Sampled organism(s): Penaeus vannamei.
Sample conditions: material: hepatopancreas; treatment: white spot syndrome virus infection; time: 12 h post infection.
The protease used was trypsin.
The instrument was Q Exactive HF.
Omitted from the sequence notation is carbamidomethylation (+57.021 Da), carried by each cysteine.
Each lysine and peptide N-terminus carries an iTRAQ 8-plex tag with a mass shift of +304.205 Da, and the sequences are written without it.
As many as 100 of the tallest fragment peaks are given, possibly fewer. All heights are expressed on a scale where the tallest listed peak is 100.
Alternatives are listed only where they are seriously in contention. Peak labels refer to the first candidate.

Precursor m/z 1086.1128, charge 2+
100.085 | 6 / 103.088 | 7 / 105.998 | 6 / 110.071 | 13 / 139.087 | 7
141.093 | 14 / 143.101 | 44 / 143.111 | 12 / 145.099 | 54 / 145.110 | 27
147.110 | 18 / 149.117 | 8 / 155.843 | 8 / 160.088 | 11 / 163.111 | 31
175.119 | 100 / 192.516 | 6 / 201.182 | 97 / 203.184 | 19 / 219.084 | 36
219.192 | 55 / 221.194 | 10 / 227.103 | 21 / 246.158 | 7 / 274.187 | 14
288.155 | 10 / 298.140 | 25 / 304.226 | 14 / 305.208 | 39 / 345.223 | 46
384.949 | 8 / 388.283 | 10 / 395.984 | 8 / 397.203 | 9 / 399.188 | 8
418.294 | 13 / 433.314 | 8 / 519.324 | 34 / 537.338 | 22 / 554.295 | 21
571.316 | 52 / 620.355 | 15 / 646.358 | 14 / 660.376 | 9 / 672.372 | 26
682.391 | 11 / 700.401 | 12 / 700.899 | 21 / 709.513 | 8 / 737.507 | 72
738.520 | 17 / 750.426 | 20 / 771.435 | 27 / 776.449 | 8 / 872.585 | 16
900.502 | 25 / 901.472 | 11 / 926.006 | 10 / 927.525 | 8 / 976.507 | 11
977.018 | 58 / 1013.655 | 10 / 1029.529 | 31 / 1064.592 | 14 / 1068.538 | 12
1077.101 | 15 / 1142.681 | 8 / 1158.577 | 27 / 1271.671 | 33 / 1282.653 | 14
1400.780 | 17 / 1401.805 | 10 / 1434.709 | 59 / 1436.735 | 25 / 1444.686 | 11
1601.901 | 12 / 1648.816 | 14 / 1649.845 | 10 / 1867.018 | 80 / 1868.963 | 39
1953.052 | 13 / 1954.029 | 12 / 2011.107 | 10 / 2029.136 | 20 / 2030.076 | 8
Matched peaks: 175.119 = y1, 274.187 = y2, 298.140 = internal PEA, 345.223 = y3, 399.188 = internal TPEA, 554.295 = y5-NH3, 571.316 = y5, 672.372 = y6, 700.899 = b6++, 709.513 = a1, 737.507 = b1, 750.426 = b7++, 771.435 = y7, 872.585 = a2, 1013.655 = b3, 1029.529 = y9, 1077.101 = parent-H2O++, 1142.681 = b4, 1158.577 = y10, 1271.671 = y11, 1400.780 = b6, 1434.709 = y12
Assignment: KYIEEEVTPEAVR
Est. probability: 99%
Theoretical neutral mass: 2170.2095 Da | Precursor mass error: +0.7 ppm | Explained intensity: 35% | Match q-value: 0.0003 | Observed mass: 2170.211 Da